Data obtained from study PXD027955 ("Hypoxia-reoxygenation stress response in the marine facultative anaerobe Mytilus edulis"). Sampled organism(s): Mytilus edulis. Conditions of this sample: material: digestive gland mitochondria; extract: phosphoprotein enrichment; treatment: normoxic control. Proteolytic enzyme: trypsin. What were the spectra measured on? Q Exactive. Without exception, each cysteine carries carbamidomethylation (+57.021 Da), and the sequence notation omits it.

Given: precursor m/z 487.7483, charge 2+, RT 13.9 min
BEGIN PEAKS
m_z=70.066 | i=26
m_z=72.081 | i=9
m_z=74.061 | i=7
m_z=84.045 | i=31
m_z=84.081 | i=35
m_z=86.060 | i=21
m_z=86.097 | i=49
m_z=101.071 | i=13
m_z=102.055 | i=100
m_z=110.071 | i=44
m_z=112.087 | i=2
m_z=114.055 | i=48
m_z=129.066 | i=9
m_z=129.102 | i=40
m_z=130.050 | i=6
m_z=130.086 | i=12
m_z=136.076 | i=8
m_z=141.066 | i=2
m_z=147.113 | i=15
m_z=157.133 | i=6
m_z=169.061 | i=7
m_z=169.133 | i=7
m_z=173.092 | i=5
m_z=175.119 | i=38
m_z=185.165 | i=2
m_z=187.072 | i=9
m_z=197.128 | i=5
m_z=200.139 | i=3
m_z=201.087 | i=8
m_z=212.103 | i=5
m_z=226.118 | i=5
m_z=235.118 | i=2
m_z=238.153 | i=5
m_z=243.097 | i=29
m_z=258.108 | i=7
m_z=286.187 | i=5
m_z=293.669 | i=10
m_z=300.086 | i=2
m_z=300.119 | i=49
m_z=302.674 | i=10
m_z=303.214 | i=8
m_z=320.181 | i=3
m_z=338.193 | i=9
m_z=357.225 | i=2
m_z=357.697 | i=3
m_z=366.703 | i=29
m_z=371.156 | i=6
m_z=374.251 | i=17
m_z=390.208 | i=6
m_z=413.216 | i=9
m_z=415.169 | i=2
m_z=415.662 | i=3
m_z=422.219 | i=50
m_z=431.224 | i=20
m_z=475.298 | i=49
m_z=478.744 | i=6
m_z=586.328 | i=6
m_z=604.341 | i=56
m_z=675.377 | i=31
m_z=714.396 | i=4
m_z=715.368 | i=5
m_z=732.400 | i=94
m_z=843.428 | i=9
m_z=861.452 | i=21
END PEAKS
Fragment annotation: 74.061: Imm-T; 84.045: Imm-E-H2O; 84.081: Imm-K-NH3; 86.060: a1; 101.071: internal-GA-CO; 102.055: Imm-E; 112.087: Imm-R-NH3; 114.055: b1; 129.066: internal-GA; 169.061: internal-EG-H2O; 173.092: internal-TA; 175.119: y1; 187.072: internal-EG; 200.139: internal-AK; 201.087: internal-AE; 238.153: y4 2+; 243.097: b2; 258.108: internal-EGA; 286.187: y2-NH3; 293.669: y5-H2O 2+; 300.119: b3; 302.674: y5 2+; 303.214: y2; 338.193: y6 2+; 357.225: y3-NH3; 357.697: y7-H2O 2+; 366.703: y7 2+; 371.156: b4; 374.251: y3; 422.219: y8-H2O 2+; 431.224: y8 2+; 475.298: y4; 478.744: p-H2O 2+; 586.328: y5-H2O; 604.341: y5; 675.377: y6; 714.396: y7-H2O; 715.368: y7-NH3; 732.400: y7; 843.428: y8-H2O
Best match: [Acetyl]-AEGAETAKR (99%)
Theoretical neutral mass: 973.4829 Da; Cleavages seen: 8 of 8; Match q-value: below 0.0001; Species: Mytilus edulis; Order not shown by the fragments: none